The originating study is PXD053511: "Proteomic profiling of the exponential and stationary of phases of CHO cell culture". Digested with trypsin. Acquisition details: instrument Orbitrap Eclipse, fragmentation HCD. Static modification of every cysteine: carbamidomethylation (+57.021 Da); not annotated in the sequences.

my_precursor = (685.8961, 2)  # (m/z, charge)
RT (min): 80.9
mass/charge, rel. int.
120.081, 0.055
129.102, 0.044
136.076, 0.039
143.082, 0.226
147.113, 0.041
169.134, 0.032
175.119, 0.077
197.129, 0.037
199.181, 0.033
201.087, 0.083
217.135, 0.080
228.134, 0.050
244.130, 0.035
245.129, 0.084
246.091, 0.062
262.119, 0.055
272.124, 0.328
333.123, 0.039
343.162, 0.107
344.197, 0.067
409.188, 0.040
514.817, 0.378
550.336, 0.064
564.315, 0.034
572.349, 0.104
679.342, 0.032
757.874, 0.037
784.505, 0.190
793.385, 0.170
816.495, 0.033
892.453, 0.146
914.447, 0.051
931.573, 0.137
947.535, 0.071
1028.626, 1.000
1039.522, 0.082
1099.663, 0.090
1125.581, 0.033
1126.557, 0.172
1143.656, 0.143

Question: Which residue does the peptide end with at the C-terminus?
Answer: The residue is arginine (R).

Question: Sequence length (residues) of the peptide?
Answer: 13 residues in total.

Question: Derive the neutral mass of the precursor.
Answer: (m/z − 1.00728) × 2 = 1369.778 Da.

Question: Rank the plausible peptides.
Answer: {"AAEAPFVINAVIR": 0.99}

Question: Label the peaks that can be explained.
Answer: y9 1028.626, y9²⁺ 514.817, b3 272.124, b2 143.082, y7 784.505, y8 931.573, b4 343.162, y5 572.349, y10 1099.663, internal PF 245.129, internal AE 201.087, internal PF-CO 217.135, y1 175.119, internal PFV 344.197, y10²⁺ 550.336, imm F 120.081, internal IN 228.134, a3 244.130

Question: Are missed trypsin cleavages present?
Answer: Zero.

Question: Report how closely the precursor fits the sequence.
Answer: The theoretical m/z is 685.8932, which gives an error of +4.3 ppm.

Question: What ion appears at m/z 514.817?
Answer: That's y9²⁺ at m/z 514.817, in other words the last 9 residues (PFVINAVIR), charge 2+.